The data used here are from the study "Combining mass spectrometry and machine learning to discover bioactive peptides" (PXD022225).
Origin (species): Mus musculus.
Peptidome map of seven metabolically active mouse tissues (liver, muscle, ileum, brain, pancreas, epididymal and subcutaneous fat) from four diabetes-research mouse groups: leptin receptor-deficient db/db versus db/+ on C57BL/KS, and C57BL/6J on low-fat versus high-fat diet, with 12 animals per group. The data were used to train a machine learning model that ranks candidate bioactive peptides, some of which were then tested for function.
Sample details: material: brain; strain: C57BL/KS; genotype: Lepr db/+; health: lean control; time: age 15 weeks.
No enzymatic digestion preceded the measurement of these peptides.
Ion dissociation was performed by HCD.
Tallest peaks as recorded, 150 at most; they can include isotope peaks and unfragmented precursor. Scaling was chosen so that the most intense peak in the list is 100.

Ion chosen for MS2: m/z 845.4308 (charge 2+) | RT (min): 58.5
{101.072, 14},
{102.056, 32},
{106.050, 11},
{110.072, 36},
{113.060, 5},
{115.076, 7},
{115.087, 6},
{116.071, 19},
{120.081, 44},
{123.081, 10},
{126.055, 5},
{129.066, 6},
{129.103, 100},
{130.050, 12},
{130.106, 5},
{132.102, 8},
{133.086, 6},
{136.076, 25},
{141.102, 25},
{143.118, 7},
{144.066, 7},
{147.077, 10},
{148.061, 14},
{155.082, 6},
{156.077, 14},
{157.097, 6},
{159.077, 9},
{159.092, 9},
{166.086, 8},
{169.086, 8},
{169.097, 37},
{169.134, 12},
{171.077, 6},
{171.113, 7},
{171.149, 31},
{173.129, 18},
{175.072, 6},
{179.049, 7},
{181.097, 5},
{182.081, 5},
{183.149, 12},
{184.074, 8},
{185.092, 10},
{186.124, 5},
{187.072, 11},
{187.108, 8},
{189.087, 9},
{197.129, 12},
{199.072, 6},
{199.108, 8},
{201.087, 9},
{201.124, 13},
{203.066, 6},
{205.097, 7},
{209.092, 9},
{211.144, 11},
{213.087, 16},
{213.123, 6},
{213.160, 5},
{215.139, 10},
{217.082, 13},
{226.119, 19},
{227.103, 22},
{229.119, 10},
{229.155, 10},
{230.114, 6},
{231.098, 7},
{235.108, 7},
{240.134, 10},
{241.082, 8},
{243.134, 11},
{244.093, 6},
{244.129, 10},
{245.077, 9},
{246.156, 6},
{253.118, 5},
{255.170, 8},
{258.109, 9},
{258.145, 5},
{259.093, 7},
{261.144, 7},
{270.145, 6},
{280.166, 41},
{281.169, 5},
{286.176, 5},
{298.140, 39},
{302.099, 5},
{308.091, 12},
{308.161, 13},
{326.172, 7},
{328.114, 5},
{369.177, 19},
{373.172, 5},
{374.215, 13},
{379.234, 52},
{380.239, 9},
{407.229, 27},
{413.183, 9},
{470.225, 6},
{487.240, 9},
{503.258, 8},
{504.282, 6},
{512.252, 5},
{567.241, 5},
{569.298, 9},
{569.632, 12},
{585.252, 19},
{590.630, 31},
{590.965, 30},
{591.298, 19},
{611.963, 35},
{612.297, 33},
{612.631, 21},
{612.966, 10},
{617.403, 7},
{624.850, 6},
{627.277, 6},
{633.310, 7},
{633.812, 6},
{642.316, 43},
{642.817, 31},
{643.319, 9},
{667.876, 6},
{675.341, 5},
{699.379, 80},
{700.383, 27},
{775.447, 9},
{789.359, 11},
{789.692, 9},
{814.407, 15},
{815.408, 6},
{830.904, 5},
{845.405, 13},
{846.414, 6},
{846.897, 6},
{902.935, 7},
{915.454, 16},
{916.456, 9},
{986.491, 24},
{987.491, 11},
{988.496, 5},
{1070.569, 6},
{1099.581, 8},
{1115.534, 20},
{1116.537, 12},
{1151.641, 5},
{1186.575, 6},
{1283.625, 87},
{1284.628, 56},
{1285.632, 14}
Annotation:
m/z 246.156: y2 +RA
m/z 374.215: y3 +Q
m/z 503.258: y4 +E
m/z 699.379: y6 +PV
m/z 814.407: y7 +D
m/z 915.454: y8 +T
m/z 986.491: y9 +A
m/z 1115.534: y10 +E
m/z 1186.575: y11 +A
m/z 1283.625: y12 +P
m/z 642.316: y12²⁺
m/z 209.092: b2 +[Gln->pyro-Glu]-QP
m/z 308.161: b3 +V
m/z 407.229: b4 +V
m/z 504.282: b5 +P
m/z 633.310: y12-H2O²⁺
m/z 181.097: a2
m/z 280.166: a3
m/z 379.234: a4
m/z 298.140: int PAE
m/z 326.172: int PVE
m/z 369.177: int PAEA
m/z 373.172: int AEAT
m/z 470.225: int PAEAT
m/z 585.252: int PAEATD
m/z 101.072: immonium Q
m/z 102.056: immonium E
m/z 281.169: a3 13C
m/z 380.239: a4 13C
m/z 633.812: y12-H2O²⁺ 13C
m/z 642.817: y12²⁺ 13C
m/z 643.319: y12²⁺ 13C2
m/z 700.383: y6 13C
m/z 815.408: y7 13C
m/z 916.456: y8 13C
m/z 987.491: y9 13C
m/z 988.496: y9 13C2
m/z 1116.537: y10 13C
m/z 1284.628: y12 13C
m/z 1285.632: y12 13C2
Candidate: [Gln->pyro-Glu]-QPVVPAEATDPVEQRA
Certainty: firm
Modifications: cyclisation to pyroglutamate on the N-terminus | Calculated mass: 1688.8370 Da | Precursor error: +6.0 ppm | Backbone bonds with an ion: 12 of 15 | Neutral mass: 1688.847 Da | Residues the ladder does not order: Q1-P2, P11-V12, R15-A16